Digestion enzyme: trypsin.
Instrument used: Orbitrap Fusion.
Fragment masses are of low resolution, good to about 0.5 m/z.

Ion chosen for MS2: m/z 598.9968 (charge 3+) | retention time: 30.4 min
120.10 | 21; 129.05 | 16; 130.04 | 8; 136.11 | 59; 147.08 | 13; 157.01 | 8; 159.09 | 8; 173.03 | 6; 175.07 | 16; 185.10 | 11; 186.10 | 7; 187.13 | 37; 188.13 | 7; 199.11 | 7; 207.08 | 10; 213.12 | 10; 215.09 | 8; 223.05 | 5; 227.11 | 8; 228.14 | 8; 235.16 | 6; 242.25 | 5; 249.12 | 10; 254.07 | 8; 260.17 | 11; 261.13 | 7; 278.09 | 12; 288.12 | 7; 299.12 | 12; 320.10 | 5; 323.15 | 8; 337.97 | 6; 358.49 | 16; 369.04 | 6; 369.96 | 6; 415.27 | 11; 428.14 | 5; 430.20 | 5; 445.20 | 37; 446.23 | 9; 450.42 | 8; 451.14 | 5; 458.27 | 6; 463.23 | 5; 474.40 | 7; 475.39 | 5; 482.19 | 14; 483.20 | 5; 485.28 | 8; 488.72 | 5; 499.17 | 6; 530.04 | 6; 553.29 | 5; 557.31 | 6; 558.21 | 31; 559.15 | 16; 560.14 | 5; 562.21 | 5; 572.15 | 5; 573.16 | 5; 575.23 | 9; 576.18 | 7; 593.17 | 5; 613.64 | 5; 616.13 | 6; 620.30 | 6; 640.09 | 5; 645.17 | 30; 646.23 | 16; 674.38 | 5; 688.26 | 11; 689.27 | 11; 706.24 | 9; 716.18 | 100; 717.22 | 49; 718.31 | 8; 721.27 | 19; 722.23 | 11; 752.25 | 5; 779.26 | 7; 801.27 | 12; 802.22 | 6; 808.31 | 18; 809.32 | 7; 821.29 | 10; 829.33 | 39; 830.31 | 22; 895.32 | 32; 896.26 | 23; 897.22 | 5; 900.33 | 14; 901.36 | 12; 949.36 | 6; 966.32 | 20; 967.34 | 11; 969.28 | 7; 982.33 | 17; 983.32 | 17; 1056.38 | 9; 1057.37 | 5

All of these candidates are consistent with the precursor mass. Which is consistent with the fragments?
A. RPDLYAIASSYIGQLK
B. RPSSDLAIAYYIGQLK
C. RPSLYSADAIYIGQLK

Candidate A: RPDLYAIASSYIGQLK. Matching b and y ions: 22 for A, 9 for B and 8 for C.

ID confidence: 99%
Ions assigned: 129.05 = a1 or y1-H2O | 136.11 = imm(Y) | 147.08 = y1 | 185.10 = b3(2+) | 223.05 = y4(2+) | 254.07 = b2 | 260.17 = y2 | 358.49 = b6(2+) | 369.04 = b3 | 415.27 = b7(2+) | 428.14 = y4-NH3 | 445.20 = y4 | 446.23 = y4+i | 482.19 = b4 | 483.20 = b4+i | 558.21 = y5 | 645.17 = b5 | 646.23 = b5+i | 688.26 = a6 | 716.18 = b6 | 717.22 = b6+i | 721.27 = y6 | 722.23 = y6+i | 808.31 = y7 | 809.32 = y7+i | 829.33 = b7 | 830.31 = b7+i | 895.32 = y8 | 896.26 = y8+i | 900.33 = b8 | 949.36 = y9-NH3 | 966.32 = y9 | 967.34 = y9+i | 1056.38 = b10-H2O